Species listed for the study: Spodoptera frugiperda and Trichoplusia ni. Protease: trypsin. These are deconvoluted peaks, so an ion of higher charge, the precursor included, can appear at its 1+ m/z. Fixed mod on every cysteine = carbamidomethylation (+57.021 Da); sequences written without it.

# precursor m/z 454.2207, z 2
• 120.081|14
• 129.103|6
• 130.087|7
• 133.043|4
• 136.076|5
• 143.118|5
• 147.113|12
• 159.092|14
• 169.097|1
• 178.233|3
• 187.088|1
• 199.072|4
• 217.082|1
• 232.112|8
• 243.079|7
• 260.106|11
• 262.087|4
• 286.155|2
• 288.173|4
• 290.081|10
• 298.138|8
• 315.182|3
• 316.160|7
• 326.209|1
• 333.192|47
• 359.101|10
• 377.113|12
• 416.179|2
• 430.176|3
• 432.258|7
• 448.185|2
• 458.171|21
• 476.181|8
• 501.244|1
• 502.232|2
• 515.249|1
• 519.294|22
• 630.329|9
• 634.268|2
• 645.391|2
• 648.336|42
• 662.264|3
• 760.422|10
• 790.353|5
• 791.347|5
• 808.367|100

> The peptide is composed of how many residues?
7 residues in total.

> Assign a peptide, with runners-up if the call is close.
VCESVWK
Chance of being right: 99%
Other contenders: none in contention

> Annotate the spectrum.
808.367 -> y6, 333.192 -> y2, 648.336 -> y5, 519.294 -> y4, 458.171 -> b4-H2O, 159.092 -> immonium W, 147.113 -> y1, 377.113 -> internal CES, 260.106 -> b2, 359.101 -> internal CES-H2O, 290.081 -> internal CE, 630.329 -> y5-H2O, 232.112 -> a2, 476.181 -> b4, 432.258 -> y3, 130.087 -> y1-NH3, 129.103 -> y1-H2O, 790.353 -> y6-H2O, 791.347 -> y6-NH3, 262.087 -> internal CE-CO, 133.043 -> immonium C(cam), 199.072 -> internal ES-H2O, 315.182 -> y2-H2O, 448.185 -> a4, 286.155 -> internal VW, 502.232 -> internal ESVW, 217.082 -> internal ES

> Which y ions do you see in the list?
y1, y2, y3, y4, y5 and y6.

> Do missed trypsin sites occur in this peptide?
No missed sites.